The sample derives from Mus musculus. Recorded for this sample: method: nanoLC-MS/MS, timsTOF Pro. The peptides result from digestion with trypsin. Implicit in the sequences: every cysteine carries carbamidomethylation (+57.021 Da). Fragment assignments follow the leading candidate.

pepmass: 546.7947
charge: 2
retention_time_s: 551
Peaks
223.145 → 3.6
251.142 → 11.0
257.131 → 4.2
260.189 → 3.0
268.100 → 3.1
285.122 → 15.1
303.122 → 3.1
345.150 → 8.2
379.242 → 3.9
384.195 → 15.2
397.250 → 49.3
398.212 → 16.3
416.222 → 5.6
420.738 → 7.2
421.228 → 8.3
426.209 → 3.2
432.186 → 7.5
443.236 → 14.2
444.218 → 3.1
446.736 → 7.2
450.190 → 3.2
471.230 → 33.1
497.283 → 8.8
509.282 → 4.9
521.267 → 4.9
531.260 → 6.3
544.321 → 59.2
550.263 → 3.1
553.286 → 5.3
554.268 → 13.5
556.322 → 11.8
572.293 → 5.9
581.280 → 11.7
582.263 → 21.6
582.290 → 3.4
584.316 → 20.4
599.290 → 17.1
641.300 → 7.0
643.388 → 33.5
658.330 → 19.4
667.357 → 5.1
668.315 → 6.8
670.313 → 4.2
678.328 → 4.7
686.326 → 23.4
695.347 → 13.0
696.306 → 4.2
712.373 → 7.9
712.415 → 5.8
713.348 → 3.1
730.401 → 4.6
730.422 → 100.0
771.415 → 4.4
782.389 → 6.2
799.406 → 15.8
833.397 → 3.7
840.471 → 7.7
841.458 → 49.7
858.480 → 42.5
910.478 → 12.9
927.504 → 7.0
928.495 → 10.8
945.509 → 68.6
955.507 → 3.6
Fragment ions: {"397.250": "y(3)", "544.321": "y(4)", "643.388": "y(5)", "730.422": "y(6)", "858.480": "y(7)", "945.509": "y(8)", "450.190": "b(4)", "833.397": "b(7)", "379.242": "y(3)-H2O", "712.415": "y(6)-H2O", "840.471": "y(7)-H2O", "841.458": "y(7)-NH3", "420.738": "y(7)-H2O^2", "421.228": "y(7)-NH3^2", "927.504": "y(8)-H2O", "928.495": "y(8)-NH3", "345.150": "b(3)-H2O", "432.186": "b(4)-H2O", "531.260": "b(5)-H2O", "678.328": "b(6)-H2O", "471.230": "int. SVFH", "497.283": "int. VFHL"}
Peptide matches: {"FSQSVFHLK": "99%"}
Modified residues: none
Precursor mass error: -1.4 ppm
Intensity explained: 59%
Protein match: Cilia- and flagella-associated protein 251 (Cfap251, E9Q743)
Location: 598-606
Organism: Mus musculus
Precursor neutral mass: 1091.575 Da
Order not fixed by the main ion series: L8-K9